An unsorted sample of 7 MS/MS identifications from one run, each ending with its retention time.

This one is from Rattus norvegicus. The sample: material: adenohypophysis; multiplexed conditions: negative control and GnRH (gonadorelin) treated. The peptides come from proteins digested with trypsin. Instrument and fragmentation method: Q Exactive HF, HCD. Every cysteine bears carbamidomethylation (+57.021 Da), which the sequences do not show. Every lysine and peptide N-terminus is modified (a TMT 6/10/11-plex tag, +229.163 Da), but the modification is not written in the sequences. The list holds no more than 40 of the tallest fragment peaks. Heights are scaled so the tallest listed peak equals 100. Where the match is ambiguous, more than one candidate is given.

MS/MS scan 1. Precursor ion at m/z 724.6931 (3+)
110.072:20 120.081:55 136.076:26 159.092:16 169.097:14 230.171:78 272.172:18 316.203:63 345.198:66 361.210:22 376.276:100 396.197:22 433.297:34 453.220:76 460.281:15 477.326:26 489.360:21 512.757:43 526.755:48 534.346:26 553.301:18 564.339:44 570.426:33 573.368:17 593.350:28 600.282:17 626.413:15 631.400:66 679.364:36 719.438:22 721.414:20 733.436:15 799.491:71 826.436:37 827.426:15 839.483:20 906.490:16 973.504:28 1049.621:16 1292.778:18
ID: DPPHN[Deamidated]NFFFFDGMK
Match probability: 0.85
Next best: DPPHNN[Deamidated]FFFFDGMK [0.10]
Too few site-determining ions to place the modification firmly.
Ions assigned, assuming the first: 110.072 = Imm-H, 120.081 = Imm-F, 230.171 = cleaved tag, 345.198 = b(1), 376.276 = y(1), 396.197 = b(5)²⁺, 453.220 = b(6)²⁺, 526.755 = b(7)²⁺, 564.339 = y(3), 679.364 = y(4), 826.436 = y(5), 973.504 = y(6)
tR = 48.3 min

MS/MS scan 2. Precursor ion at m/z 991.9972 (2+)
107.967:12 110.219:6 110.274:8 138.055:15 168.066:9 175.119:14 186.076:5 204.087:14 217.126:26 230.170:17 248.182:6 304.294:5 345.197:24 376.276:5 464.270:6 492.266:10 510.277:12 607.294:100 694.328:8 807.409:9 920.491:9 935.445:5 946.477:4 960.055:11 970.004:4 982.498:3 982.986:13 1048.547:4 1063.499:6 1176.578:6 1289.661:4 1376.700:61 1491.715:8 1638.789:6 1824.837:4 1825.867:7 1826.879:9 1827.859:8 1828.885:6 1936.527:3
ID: DFN[Deamidated]SIIQTCSGNIQR
Match probability: 0.99
Ions assigned: 175.119 = y(1), 230.170 = cleaved tag, 345.197 = b(1), 464.270 = a(2), 492.266 = b(2), 607.294 = b(3), 694.328 = b(4), 807.409 = b(5), 920.491 = b(6), 935.445 = y(8), 982.986 = precursor-H2O²⁺, 1048.547 = b(7), 1063.499 = y(9), 1176.578 = y(10), 1289.661 = y(11), 1376.700 = y(12), 1491.715 = y(13), 1638.789 = y(14)
tR = 37.6 min

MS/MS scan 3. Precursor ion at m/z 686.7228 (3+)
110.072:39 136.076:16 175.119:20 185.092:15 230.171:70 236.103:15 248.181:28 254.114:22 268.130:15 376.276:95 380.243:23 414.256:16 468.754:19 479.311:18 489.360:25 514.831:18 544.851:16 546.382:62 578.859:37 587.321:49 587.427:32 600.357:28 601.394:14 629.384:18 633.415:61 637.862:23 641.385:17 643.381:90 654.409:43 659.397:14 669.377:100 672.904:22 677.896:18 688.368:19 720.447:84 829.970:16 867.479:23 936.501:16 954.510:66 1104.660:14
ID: PSPGTPTSPSSLSSGLK
Match probability: 0.99
Ions assigned: 185.092 = int(SP), 230.171 = cleaved tag, 376.276 = y(1), 414.256 = b(2), 489.360 = y(2), 546.382 = y(3), 633.415 = y(4), 637.862 = y(11)-H2O²⁺, 641.385 = a(5), 669.377 = b(5), 720.447 = y(5), 867.479 = b(7), 936.501 = b(8)-H2O, 954.510 = b(8)
tR = 36.1 min

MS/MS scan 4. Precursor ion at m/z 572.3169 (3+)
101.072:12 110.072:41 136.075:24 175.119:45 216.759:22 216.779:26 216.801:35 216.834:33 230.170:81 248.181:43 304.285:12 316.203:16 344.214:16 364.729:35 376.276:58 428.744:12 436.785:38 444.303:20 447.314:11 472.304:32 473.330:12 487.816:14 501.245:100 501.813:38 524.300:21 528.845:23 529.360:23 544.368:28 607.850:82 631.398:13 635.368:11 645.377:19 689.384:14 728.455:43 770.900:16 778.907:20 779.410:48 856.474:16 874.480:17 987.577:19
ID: NGPFKPN[Deamidated]YYR
Match probability: 0.98
Ions assigned: 136.075 = Imm-Y, 175.119 = y(1), 230.170 = cleaved tag, 344.214 = b(1), 501.245 = y(3), 501.813 = b(5)²⁺, 607.850 = b(7)²⁺, 689.384 = b(8)²⁺
tR = 28.8 min

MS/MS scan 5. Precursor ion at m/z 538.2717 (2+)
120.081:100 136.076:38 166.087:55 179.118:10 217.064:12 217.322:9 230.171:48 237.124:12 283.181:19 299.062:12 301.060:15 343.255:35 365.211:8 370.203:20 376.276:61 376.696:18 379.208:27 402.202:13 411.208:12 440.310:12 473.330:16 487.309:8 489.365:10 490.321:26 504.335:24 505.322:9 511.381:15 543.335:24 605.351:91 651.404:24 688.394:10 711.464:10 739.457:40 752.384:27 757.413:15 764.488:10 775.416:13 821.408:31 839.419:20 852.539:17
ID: LFDM[Oxidation]SAF
Match probability: 0.99
Ions assigned: 120.081 = Imm-F, 166.087 = y(1), 230.171 = cleaved tag, 237.124 = y(2), 343.255 = b(1), 490.321 = b(2), 605.351 = b(3), 752.384 = b(4), 775.416 = b(5)-CH4SO, 821.408 = b(5)-H2O, 839.419 = b(5)
tR = 49.3 min

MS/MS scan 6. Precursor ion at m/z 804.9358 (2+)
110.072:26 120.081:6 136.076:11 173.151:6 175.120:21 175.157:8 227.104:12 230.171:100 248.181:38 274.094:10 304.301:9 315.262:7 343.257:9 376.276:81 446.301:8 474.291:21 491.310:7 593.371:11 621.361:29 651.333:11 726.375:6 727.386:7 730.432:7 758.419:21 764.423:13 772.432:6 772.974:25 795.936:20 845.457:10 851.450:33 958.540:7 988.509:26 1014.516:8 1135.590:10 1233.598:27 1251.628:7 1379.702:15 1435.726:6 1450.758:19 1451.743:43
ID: PFFHSLCDK
Match probability: 0.99
Ions assigned: 110.072 = Imm-H, 120.081 = Imm-F, 230.171 = cleaved tag, 376.276 = y(1), 446.301 = a(2), 474.291 = b(2), 491.310 = y(2), 593.371 = a(3), 621.361 = b(3), 651.333 = y(3), 758.419 = b(4), 764.423 = y(4), 795.936 = precursor-H2O²⁺, 845.457 = b(5), 851.450 = y(5), 958.540 = b(6), 988.509 = y(6), 1135.590 = y(7), 1233.598 = b(8)
tR = 39.0 min

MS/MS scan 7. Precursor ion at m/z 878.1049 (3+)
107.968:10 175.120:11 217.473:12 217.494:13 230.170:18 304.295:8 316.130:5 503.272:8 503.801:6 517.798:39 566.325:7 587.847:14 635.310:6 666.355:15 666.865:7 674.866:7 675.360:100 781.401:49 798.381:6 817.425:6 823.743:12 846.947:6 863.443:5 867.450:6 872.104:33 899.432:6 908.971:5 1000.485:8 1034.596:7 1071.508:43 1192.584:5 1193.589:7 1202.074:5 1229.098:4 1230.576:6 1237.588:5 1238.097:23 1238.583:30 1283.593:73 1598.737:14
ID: GSESSKPW[Dioxidation]PDATTYGTGSASR
Match probability: 0.90
Ions assigned: 175.120 = y(1), 230.170 = cleaved tag, 316.130 = int(PW[Dioxidation]), 503.272 = b(3), 517.798 = b(6)²⁺, 566.325 = b(7)²⁺, 635.310 = y(7), 666.355 = b(8)-H2O²⁺, 675.360 = b(8)²⁺, 781.401 = b(10)²⁺, 798.381 = y(8), 867.450 = b(12)²⁺, 872.104 = precursor-H2O³⁺, 899.432 = y(9), 908.971 = b(13)-H2O²⁺, 1000.485 = y(10), 1034.596 = b(6), 1071.508 = y(11), 1283.593 = y(13), 1598.737 = y(15)
tR = 22.4 min